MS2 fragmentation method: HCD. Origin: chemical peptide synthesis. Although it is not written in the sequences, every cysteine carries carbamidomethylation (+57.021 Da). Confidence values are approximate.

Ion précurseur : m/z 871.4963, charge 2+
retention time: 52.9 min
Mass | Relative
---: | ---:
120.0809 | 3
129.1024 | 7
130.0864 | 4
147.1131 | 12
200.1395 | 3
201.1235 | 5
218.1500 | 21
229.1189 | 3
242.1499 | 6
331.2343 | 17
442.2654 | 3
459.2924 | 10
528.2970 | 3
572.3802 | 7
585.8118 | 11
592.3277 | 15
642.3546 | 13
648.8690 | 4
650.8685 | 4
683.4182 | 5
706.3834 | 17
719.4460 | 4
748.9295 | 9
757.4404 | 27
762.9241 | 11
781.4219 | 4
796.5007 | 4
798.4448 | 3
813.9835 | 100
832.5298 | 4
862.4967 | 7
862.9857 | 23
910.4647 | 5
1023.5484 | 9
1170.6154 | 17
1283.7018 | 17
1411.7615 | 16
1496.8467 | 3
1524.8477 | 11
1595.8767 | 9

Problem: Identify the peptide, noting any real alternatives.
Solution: DLPALRDELFLQLAK [0.99]

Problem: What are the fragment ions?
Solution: 147.1131 y1, 218.1500 y2, 331.2343 y3, 459.2924 y4, 572.3802 y5, 719.4460 y6, 832.5298 y7, 757.4404 y13^2+, 813.9835 y14^2+, 229.1189 b2, 781.4219 b7, 910.4647 b8, 1023.5484 b9, 1170.6154 b10, 585.8118 b10^2+, 1283.7018 b11, 642.3546 b11^2+, 1411.7615 b12, 706.3834 b12^2+, 1524.8477 b13, 762.9241 b13^2+, 1595.8767 b14, 798.4448 b14^2+, 129.1024 y1-18, 130.0864 y1-17, 200.1395 y2-18, 442.2654 y4-17, 1496.8467 y13-17, 748.9295 y13-17^2+, 201.1235 a2, 862.4967 prec-18^2+, 862.9857 prec-17^2+, 242.1499 internal LQ, 120.0809 immonium F

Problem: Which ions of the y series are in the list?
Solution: y1, y2, y3, y4, y5, y6, y7, y13 and y14.